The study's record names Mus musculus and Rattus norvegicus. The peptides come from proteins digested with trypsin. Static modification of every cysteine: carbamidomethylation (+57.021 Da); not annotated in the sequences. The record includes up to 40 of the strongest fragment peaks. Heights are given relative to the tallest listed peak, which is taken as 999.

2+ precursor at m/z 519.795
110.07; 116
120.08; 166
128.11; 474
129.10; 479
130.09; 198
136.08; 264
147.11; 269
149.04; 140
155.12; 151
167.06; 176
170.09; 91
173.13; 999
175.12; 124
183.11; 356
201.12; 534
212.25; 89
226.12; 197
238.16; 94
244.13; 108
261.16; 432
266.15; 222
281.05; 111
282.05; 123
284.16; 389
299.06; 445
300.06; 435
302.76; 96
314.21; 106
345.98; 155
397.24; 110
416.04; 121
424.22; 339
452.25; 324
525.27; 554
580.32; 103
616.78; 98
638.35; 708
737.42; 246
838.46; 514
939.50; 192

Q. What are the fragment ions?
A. 147.11: y1+ +K | 261.16: y2+ +N | 424.22: y3+ +Y | 525.27: y4+ +T | 638.35: y5+ +I | 737.42: y6+ +V | 838.46: y7+ +T | 939.50: y8+ +T | 201.12: b2+ +VT | 129.10: y1-H2O+ | 130.09: y1-NH3+ | 244.13: y2-NH3+ | 183.11: b2-H2O+ | 284.16: b3-H2O+ | 173.13: a2+ | 314.21: int(TVI) | 136.08: immonium Y

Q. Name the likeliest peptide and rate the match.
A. VTTVITYNK, high

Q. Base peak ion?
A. You are looking at a2+ at m/z 173.13, which corresponds to the first 2 residues (VT), charge 1+, minus CO.

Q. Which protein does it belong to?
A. VPS10 domain-containing receptor SorCS2 (Sorcs2, Q9EPR5, Mus musculus), residues 465 to 473; it is shared, with other genes numbering 1.

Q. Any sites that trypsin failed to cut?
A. No.

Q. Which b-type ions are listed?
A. b2.